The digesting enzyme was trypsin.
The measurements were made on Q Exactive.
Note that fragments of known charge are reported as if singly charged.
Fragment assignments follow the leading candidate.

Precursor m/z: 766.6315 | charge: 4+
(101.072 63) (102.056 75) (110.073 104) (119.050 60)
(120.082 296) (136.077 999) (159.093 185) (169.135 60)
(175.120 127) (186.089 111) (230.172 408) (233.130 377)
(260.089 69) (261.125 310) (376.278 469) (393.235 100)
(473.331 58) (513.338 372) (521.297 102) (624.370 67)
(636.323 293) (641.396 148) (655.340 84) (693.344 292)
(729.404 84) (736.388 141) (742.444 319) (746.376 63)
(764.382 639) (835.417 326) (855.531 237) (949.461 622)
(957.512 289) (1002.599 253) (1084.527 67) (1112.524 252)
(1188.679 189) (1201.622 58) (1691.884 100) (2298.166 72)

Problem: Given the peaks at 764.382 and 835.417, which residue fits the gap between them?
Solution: With a residue mass of 71.037, alanine (A) matches the gap of 71.035.

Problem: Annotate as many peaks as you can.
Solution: 376.278: y_1+; 513.338: y_2+; 641.396: y_3+; 742.444: y_4+; 855.531: y_5+; 1002.599: y_6+; 1188.679: y_7+; 1691.884: y_12+; 393.235: b_1+; 521.297: b_2+; 636.323: b_3+; 693.344: b_4+; 764.382: b_5+; 835.417: b_6+; 949.461: b_7+; 1112.524: b_8+; 624.370: y_3-NH3+; 736.388: a_5+; 1084.527: a_8+; 186.089: internal AN; 233.130: internal YP-CO; 260.089: internal SDG; 261.125: internal YP; 101.072: imm. Q; 110.073: imm. H; 120.082: imm. F; 136.077: imm. Y; 159.093: imm. W; 230.172: cleaved tag

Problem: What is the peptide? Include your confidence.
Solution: [TMT6plex]-YQDGAANYPYLSDGMWFLTQHK[TMT6plex]
Estimated confidence: 99%
Alternative assignments: none found

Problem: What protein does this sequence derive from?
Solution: ABC-type transporter, periplasmic component: NitT family (H16_A0359, Q0KER1), residues 348 to 369.